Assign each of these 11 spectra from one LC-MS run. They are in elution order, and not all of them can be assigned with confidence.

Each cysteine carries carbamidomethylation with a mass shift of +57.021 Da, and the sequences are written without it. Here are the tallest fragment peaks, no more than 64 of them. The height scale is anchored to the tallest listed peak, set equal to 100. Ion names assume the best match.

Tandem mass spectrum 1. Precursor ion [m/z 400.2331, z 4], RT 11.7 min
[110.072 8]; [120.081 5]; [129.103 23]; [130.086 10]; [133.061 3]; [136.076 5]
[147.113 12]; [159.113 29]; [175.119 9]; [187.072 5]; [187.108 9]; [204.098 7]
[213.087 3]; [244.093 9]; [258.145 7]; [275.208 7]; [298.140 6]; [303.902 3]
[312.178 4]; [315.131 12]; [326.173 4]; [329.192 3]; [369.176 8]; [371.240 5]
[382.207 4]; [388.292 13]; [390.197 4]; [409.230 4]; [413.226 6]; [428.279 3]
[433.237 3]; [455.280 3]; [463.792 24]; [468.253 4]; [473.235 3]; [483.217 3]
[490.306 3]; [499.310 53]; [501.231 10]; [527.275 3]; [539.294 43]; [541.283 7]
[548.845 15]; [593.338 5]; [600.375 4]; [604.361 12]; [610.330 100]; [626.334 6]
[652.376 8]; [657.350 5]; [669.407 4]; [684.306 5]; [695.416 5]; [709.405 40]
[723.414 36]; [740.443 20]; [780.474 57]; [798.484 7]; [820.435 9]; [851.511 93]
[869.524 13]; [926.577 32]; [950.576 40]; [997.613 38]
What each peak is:
mz,ion
147.11,y(1) +K
275.21,y(2) +K
388.29,y(3) +L
600.38,y(5) +PD
428.28,y(7)++ +VR
926.58,y(8) +A
463.79,y(8)++
997.61,y(9) +A
499.31,y(9)++
548.85,y(10)++ +V
187.11,b(2) +SV
258.15,b(3) +A
501.23,b(5) +N(deam)Q
129.10,y(1)-H2O
130.09,y(1)-NH3
455.28,y(8)-NH3++
490.31,y(9)-H2O++
604.36,y(11)-NH3++
483.22,b(5)-H2O
539.29,b(11)-NH3++
159.11,a(2)
473.24,a(5)
315.13,internal-AN(deam)Q
326.17,internal-PDL
468.25,internal-VRPD
Matches:
* SVAN(deam)QVAAVRPDLKK picked at isotope +1	moderate, 70%
* SVANQ(deam)VAAVRPDLKK picked at isotope +1	very low, 15%

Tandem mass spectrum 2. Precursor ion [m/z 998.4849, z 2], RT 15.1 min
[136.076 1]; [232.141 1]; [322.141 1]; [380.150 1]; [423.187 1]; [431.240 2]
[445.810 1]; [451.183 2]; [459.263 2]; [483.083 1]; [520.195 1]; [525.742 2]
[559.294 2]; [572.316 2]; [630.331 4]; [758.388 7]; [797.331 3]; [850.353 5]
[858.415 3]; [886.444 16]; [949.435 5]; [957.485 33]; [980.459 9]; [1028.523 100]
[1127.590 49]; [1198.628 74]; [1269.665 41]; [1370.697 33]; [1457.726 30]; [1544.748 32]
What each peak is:
mz,ion
232.14,y(2) +GR
431.24,y(4) +QA
559.29,y(5) +Q
630.33,y(6) +A
758.39,y(7) +Q
886.44,y(8) +Q
957.49,y(9) +A
1028.52,y(10) +A
1127.59,y(11) +V
1198.63,y(12) +A
1269.67,y(13) +A
1370.70,y(14) +T
1457.73,y(15) +S
322.14,b(3) +TGY
451.18,b(4) +E
797.33,b(8)
850.35,b(9)-H2O
949.44,b(10)-H2O
423.19,a(4)
136.08,imm. Y
Matches:
* TGYESSTAAVAAQQAQQAGR picked at isotope +1	very high, 99%
Elemental formula: C81H131N27O32
Monoisotopic mass: 1993.9453 Da
Order taken from the database: T1-Y3, Q17-A18, G19-R20

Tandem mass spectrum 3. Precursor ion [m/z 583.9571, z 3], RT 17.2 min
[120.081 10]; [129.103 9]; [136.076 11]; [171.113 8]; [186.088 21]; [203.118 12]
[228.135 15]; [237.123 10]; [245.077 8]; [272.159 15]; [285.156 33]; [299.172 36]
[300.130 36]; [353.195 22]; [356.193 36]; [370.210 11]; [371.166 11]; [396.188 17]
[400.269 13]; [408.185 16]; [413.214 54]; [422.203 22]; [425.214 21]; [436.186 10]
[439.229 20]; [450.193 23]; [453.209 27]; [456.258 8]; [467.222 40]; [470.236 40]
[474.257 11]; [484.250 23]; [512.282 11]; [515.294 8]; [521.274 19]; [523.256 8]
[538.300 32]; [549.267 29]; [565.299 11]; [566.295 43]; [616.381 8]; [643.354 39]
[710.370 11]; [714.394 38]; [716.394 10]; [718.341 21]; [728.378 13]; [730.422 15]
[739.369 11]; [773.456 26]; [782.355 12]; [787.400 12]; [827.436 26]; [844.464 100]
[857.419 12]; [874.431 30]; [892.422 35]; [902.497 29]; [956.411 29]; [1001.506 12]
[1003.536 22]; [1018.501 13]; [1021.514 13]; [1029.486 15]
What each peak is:
mz,ion
400.27,y(3) +KPR
515.29,y(4) +D
643.35,y(6) +GA
714.39,y(7) +A
874.43,y(8) +C
1021.51,y(9) +F
739.37,y(13)++
272.16,b(3) +TGI
728.38,b(7)
285.16,y(5)-NH3++
787.40,y(14)-NH3++
710.37,b(7)-H2O
857.42,b(8)-H2O
120.08,imm. F
Matches:
* TGIAHTFFCAGADKPR picked at isotope +1	high, 90%
Elemental formula: C77H117N23O22S
Monoisotopic mass: 1747.8464 Da
Order taken from the database: T1-I3, A4-F7, G11-A12, K14-R16

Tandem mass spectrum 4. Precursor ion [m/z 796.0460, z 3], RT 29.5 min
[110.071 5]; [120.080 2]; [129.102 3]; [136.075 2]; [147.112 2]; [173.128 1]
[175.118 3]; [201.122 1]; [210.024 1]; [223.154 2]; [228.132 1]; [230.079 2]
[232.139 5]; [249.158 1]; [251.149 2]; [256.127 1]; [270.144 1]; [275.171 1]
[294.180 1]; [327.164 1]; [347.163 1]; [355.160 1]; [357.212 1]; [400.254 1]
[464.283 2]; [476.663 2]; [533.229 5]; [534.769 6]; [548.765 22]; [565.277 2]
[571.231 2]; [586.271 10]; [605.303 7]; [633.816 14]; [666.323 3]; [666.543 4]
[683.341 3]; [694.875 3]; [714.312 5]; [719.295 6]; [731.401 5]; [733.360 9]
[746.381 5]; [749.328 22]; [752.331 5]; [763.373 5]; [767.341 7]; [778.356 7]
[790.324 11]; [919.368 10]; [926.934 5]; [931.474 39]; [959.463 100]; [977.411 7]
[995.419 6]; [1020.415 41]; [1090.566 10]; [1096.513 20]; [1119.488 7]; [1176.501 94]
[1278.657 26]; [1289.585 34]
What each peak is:
mz,ion
175.12,y(1) +R
232.14,y(2) +G
347.16,y(3) +D
533.23,y(5) +GE
719.30,y(7) +GE
790.32,y(8) +A
919.37,y(9) +E
1020.42,y(10) +T
1119.49,y(11) +V
1176.50,y(12) +G
1289.59,y(13) +L
586.27,b(4)
749.33,b(5) +Y
959.46,b(7) +PL
1096.51,b(8) +H
548.77,b(8)++
605.30,b(9)++ +L
633.82,b(10)++ +G
683.34,b(11)++ +V
926.93,b(16)++
931.47,a(7)
173.13,internal-VT-CO
201.12,internal-VT
223.15,internal-LH-CO
251.15,internal-LH
110.07,imm. H
136.08,imm. Y
Matches:
* RQWDYPLHLGVTEAGEGEDGR picked at isotope +1	very high, 99%
Elemental formula: C103H153N31O35
Monoisotopic mass: 2384.1145 Da
Order taken from the database: R1-D4, P6-L7, G15-E16, G17-E18

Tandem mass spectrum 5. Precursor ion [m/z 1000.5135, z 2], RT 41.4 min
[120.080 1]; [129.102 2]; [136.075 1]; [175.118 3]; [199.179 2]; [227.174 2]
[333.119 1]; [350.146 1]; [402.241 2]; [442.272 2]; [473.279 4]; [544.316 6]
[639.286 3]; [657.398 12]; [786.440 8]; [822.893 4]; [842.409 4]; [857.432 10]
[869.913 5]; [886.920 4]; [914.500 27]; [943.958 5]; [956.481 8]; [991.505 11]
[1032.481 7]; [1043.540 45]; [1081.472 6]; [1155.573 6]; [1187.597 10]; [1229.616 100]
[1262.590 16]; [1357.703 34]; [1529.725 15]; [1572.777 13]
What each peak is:
mz,ion
175.12,y(1) +R
402.24,y(3) +NL
473.28,y(4) +A
544.32,y(5) +A
657.40,y(6) +I
786.44,y(7) +E
914.50,y(8) +Q
1043.54,y(9) +E
1229.62,y(10) +W
1357.70,y(11) +K
886.92,y(15)++
227.17,b(2) +LL
956.48,b(8)
199.18,a(2)
991.51,precursor-NH3++
Matches:
* LLENGDKWEQEIAANLR picked at isotope +1	moderate, 80%
* LLEN(deam)GDKWEQEIAANLR	very low, 20%
The 1 Da shift has two readings: isotope or deamidation.

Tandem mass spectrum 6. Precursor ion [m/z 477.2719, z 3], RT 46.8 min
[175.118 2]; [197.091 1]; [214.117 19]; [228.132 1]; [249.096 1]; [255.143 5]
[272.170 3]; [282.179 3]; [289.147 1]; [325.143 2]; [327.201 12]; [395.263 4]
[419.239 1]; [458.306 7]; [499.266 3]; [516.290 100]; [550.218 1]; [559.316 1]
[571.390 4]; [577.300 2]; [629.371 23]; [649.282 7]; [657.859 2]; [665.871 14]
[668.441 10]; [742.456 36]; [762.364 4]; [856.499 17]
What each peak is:
mz,ion
175.12,y(1) +R
458.31,y(4) +GLL
571.39,y(5) +I
668.44,y(6) +P
559.32,y(10)++
665.87,y(13)++ +GGV
214.12,b(3) +VGG
649.28,b(7)
762.36,b(8) +L
228.13,internal-GVA
Matches:
* VGGVAQDLPIGLLR + a sodium ion in place of a proton (+21.982 Da) (site open)	high, 90%

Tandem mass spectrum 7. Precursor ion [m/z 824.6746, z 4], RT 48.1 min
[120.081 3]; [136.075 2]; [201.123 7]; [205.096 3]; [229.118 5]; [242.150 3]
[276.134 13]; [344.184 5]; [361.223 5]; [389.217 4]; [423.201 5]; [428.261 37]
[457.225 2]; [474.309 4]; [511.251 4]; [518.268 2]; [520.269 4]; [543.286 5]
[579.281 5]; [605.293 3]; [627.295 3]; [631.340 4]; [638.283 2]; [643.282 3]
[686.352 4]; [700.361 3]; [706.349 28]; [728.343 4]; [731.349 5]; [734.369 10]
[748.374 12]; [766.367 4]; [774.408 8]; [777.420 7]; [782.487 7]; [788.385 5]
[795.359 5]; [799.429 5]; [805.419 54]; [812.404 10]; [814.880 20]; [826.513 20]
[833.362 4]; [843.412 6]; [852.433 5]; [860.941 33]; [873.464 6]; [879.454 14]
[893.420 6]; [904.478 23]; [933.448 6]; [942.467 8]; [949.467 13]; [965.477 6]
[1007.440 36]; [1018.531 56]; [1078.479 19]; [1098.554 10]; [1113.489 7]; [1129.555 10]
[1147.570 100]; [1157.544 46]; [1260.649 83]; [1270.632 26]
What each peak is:
mz,ion
774.41,y(7)
873.46,y(8) +V
734.37,y(14)++
812.40,y(16)++ +GV
860.94,y(17)++ +P
965.48,y(27)+++
766.37,b(7)
879.45,b(8) +L
1157.54,b(10) +YD
579.28,b(10)++
1270.63,b(11) +L
788.39,b(14)++ +FGT
852.43,y(17)-NH3++
748.37,b(7)-H2O
627.30,b(11)-NH3++
700.36,b(12)-H2O++
1129.56,a(10)
120.08,imm. F
136.08,imm. Y
Matches:
* SQVSHLNLYDLFGTPGVAADISHVNTNAQVK	low, 60%

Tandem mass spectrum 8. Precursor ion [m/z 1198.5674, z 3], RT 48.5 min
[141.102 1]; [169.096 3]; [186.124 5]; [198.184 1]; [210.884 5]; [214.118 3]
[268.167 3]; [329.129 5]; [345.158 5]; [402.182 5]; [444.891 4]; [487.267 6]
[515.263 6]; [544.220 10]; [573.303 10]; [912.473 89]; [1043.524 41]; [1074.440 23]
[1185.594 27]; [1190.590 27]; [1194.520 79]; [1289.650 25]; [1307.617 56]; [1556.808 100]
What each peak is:
mz,ion
573.30,y(5)
912.47,y(8) +PEI
1043.52,y(9) +M
1190.59,y(10) +F
1289.65,y(11) +V
1556.81,y(14) +PAV
214.12,b(2) +NV
345.16,b(3) +M
402.18,b(4) +G
515.26,b(5) +I
186.12,a(2)
487.27,a(5)
141.10,internal-PA-CO
169.10,internal-PA
268.17,internal-PAV
329.13,internal-PAC
544.22,internal-PACSQ
Matches:
* NVMGIAEANSTEFEPACSQPAVVFMPEISTTHK picked at isotope +1	moderate, 80%
* NVMGIAEAN(deam)STEFEPACSQPAVVFMPEISTTHK	very low, 5%
The 1 Da shift has two readings: isotope or deamidation.

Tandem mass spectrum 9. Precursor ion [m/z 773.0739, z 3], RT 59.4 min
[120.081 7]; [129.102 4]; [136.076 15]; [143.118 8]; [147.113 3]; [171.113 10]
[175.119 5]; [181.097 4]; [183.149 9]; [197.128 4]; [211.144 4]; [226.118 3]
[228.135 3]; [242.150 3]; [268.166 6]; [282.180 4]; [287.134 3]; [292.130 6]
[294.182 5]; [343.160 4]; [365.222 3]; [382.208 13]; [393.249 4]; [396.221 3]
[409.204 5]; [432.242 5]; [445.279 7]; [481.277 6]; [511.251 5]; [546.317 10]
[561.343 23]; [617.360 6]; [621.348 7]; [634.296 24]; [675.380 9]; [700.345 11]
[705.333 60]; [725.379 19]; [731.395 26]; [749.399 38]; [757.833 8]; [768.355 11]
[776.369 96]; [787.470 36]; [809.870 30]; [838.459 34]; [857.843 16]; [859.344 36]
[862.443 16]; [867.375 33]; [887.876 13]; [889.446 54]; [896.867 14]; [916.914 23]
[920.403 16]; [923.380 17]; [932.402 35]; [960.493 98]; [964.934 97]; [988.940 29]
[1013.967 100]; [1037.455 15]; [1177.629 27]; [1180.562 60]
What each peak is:
mz,ion
175.12,y(1) +R
634.30,y(5)
705.33,y(6) +A
776.37,y(7) +A
889.45,y(8) +L
960.49,y(9) +A
1180.56,y(11) +GY
725.38,b(8)
838.46,b(9) +I
228.14,a(3)
268.17,internal-PVA
292.13,internal-AGY
136.08,imm. Y
Matches:
* TGPVADALILNAGYALAACEVAR picked at isotope +1	high, 85%
Elemental formula: C101H166N28O32S
Monoisotopic mass: 2315.1944 Da
Order taken from the database: T1-L8, L10-A12, G13-Y14, C19-A22

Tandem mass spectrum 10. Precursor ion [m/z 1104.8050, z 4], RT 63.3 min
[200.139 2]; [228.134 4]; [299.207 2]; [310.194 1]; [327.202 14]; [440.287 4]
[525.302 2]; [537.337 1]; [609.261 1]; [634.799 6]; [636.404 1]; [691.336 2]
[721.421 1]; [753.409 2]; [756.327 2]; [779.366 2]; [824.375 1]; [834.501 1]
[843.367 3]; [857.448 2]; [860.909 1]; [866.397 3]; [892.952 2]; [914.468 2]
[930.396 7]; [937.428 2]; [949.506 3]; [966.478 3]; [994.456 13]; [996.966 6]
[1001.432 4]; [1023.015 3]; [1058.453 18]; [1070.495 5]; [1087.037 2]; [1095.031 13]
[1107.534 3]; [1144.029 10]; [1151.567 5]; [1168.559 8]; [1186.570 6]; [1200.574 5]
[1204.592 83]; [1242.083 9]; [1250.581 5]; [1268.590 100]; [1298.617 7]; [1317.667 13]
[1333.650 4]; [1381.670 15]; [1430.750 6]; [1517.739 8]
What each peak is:
mz,ion
966.48,y(8)
779.37,y(13)++
Matches:
* NYLEFPHSQVSVFETTIRVLGGLLSAFYHSGGDELYLEK	very low, 25%

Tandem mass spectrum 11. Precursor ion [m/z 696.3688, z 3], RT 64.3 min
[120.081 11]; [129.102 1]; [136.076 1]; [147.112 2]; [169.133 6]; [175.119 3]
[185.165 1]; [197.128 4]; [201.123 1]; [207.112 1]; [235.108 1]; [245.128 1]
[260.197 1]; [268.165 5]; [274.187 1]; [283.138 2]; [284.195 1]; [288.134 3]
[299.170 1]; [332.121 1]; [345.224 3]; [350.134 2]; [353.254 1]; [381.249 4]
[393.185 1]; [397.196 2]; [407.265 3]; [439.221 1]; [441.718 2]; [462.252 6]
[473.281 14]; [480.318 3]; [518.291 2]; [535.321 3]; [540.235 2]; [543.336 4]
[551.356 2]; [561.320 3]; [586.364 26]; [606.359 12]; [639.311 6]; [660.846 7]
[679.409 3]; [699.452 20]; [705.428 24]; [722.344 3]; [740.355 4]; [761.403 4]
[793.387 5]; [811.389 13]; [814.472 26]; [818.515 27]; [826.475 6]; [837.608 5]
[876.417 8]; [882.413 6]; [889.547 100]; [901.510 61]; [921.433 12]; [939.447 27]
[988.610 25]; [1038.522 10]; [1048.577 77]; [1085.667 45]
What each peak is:
mz,ion
175.12,y(1) +R
274.19,y(2) +V
345.22,y(3) +A
473.28,y(4) +Q
586.36,y(5) +I
699.45,y(6) +I
814.47,y(7) +D
901.51,y(8) +S
1048.58,y(9) +F
283.14,b(4)
540.24,b(7) +GAE
639.31,b(8) +V
740.36,b(9) +T
811.39,b(10) +A
939.45,b(12) +AG
1038.52,b(13) +V
393.19,b(6)-H2O
722.34,b(9)-H2O
793.39,b(10)-H2O
921.43,b(12)-H2O
201.12,internal-VT
207.11,internal-FS-CO
235.11,internal-FS
299.17,internal-QAV
332.12,internal-FSD-H2O
350.13,internal-FSD
120.08,imm. F
Matches:
* GPGAGAEVTAAGVFSDIIQAVR picked at isotope +1	very high, 99%
Elemental formula: C91H148N26O30
Monoisotopic mass: 2085.0855 Da
Order taken from the database: G1-A4, G5-E7, A11-G12

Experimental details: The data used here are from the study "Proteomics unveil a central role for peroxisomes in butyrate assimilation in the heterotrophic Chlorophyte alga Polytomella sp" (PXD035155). The sample under study is from Polytomella sp. SAG 198.80. Sample conditions: strain: SAG 198.80; material: cells; medium: HAP medium with acetate (1 gC/L); time: exponential growth phase. Peptides were generated by digestion with trypsin. MS instrument: Q Exactive HF.